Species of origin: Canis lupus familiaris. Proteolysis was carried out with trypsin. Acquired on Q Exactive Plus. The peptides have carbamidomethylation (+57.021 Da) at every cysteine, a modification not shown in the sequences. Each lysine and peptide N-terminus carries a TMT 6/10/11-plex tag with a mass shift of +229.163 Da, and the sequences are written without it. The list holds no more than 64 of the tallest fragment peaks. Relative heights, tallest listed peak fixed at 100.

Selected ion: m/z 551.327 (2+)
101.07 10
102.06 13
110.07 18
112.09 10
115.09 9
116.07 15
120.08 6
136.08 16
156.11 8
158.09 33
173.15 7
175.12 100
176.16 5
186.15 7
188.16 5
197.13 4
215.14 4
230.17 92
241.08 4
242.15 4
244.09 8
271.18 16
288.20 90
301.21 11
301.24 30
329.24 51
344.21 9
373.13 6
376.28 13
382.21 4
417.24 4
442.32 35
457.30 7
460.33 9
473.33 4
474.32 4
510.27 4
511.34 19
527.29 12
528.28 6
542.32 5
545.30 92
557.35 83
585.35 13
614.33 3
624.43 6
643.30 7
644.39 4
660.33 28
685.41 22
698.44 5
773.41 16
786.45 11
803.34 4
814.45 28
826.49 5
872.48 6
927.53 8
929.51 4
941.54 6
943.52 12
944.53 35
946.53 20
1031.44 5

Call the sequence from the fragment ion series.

The precursor m/z of 551.327 at charge 2+ translates to a neutral mass of 1100.639 Da.

For the y series, read from the C-terminus and start from water plus a proton (19.018):
y1 175.12: +156.10 = R
y2 288.20: +113.08 = L/I
y3 417.24: +129.04 = E
y4 545.30: +128.06 = Q
y5 660.33: +115.03 = possibly D
y6 773.41: +113.08 = L/I
Spacing between the final y ion and MH+: 328.24 = V with the terminal +229.16

From a start of one proton (1.007), the b ions read from the N-terminal end:
b1 329.24: +328.23 = V with the terminal +229.16
b2 442.32: +113.08 = L/I
b3 557.35: +115.03 = possibly D
b4 685.41: +128.06 = Q
b5 814.45: +129.04 = E
b6 927.53: +113.08 = L/I
From the last b ion to the whole peptide (MH+ - H2O): 156.11 = R

From these steps alone: VL[115.03 Da]QELR. L = Leu or Ile.

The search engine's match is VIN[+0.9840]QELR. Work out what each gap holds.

115.03 = N[+0.9840] (calculated 115.027)
Calculated mass 1100.639 Da; observed 1100.639 Da.

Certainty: firm, 99%
Fragment assignments:
immonium Q 101.07
immonium E 102.06
immonium R-NH3 112.09
y1-NH3 158.09
y1 175.12
tag ion 230.17
int(N[+0.9840]Q) 244.09
y2-NH3 271.18
y2 288.20
a1 301.24
b1 329.24
int(N[+0.9840]QE) 373.13
y3 417.24
b2 442.32
y4-H2O 527.29
y4-NH3 528.28
precursor-H2O^2 542.32
y4 545.30
b3 557.35
y5-NH3 643.30
y5 660.33
b4 685.41
y6 773.41
a5 786.45
b5 814.45
b6 927.53